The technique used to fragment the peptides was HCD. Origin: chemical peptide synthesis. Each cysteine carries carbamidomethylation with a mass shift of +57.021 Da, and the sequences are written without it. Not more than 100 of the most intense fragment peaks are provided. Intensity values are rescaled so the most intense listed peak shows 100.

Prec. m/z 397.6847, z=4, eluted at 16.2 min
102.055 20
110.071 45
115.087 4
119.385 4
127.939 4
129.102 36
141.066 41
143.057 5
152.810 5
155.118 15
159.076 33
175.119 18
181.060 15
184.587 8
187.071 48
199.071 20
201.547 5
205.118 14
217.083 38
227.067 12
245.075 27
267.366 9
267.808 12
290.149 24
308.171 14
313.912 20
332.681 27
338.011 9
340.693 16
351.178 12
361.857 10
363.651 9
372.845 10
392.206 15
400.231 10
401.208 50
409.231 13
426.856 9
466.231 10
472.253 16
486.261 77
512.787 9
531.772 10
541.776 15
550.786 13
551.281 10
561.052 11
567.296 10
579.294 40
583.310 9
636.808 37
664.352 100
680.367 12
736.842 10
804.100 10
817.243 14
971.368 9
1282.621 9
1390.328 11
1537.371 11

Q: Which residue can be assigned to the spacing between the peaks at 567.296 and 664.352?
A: With a residue mass of 97.053, proline (P) matches the gap of 97.056.

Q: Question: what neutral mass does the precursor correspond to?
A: 1586.710 Da, calculated as (m/z − 1.00728) × 4.

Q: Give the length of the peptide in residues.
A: Its length is 15 residues.

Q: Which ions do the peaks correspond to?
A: 175.119 -> y1, 409.231 -> y3, 205.118 -> y3 2+, 567.296 -> y5, 664.352 -> y6, 332.681 -> y6 2+, 401.208 -> y7 2+, 267.808 -> y7 3+, 486.261 -> y9 2+, 550.786 -> y10 2+, 579.294 -> y11 2+, 636.808 -> y12 2+, 187.071 -> b2, 392.206 -> y3-NH3, 541.776 -> y10-H2O 2+, 159.076 -> a2, 217.083 -> int DE-CO, 227.067 -> int DE-H2O, 245.075 -> int DE, 308.171 -> int GIH, 102.055 -> Imm-E, 110.071 -> Imm-H

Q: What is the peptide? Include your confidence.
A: ADEDGEGIHPSAPHR 0.99

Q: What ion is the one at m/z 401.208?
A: The m/z 401.208 peak is y7 2+, meaning the last 7 residues (HPSAPHR), charge 2+.

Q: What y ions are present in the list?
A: y1, y3, y5, y6, y7, y9, y10, y11 and y12.

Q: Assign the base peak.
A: The m/z 664.352 peak is y6, meaning the last 6 residues (PSAPHR), charge 1+.